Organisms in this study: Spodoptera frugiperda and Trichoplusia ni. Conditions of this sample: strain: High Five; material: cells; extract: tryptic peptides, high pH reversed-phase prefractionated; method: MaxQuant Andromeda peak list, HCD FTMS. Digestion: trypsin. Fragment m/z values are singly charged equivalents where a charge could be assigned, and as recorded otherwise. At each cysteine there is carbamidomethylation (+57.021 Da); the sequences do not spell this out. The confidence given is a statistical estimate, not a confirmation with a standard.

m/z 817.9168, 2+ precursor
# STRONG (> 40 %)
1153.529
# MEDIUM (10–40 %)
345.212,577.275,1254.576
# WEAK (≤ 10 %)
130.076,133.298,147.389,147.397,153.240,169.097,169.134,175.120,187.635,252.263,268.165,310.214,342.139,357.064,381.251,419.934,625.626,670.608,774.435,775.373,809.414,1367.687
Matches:
  APVLTPGSHAQSQEGR | 0.90
Chemical formula: C68H111N23O24; Calculated monoisotopic mass: 1633.8172 Da; Precursor error: +1.1 ppm; Explained intensity: 67%; Backbone bonds with an ion: 6 of 15; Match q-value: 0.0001; Order taken from the database: A1-P2, P6-H9, A10-G15
Peak assignments:
  169.097 b2
  175.120 y1
  268.165 b3
  310.214 PVL internal
  381.251 b4
  577.275 y11^2
  775.373 y7
  809.414 parent-NH3^2
  1153.529 y11
  1254.576 y12
  1367.687 y13